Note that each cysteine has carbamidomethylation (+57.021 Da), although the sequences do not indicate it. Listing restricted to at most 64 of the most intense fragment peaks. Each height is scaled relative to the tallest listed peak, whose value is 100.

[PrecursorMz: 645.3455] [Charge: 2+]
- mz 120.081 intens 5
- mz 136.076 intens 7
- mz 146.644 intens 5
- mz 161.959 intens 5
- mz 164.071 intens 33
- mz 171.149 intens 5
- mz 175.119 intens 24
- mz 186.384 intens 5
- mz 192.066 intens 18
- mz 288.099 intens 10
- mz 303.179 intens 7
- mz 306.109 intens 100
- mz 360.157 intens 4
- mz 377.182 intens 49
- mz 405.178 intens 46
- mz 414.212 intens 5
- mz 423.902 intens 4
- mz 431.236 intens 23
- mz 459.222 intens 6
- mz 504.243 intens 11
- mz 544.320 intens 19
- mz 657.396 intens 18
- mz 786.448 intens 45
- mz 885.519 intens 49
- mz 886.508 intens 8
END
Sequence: [Formyl]-YNVVEILQQR - 0.90
Modified residues: formylation on the N-terminus | Chemical formula: C57H92N16O18 | Matched intensity: 87% | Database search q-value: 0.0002 | Protein: Plasma membrane ATPase (SMACR_02399, A0A8S8ZI81) | Neutral mass: 1288.676 Da | Residues the ladder does not order: E5-I6
Annotated peaks: y_1 175.119 | y_2 303.179 | y_3 431.236 | y_4 544.320 | y_6 786.448 | y_7 885.519 | b_1 192.066 | b_2 306.109 | b_3 405.178 | b_4 504.243 | y_3-NH3 414.212 | b_2-H2O 288.099 | a_1 164.071 | a_3 377.182 | Imm-Y 136.076

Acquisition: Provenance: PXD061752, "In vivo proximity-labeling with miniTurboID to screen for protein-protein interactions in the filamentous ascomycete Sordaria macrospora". Material from Sordaria macrospora was analysed. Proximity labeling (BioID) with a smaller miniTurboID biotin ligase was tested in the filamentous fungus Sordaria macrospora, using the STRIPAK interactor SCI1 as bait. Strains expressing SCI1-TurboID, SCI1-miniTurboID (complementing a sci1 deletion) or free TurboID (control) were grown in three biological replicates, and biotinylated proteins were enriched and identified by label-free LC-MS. The sample: material: mycelium, biotin affinity-enriched proteins; medium: Biomalt maize medium. Cleaved with trypsin. Spectra from Q Exactive HF. Multiply charged fragments may be listed at their singly charged m/z, since the data were charge-deconvoluted.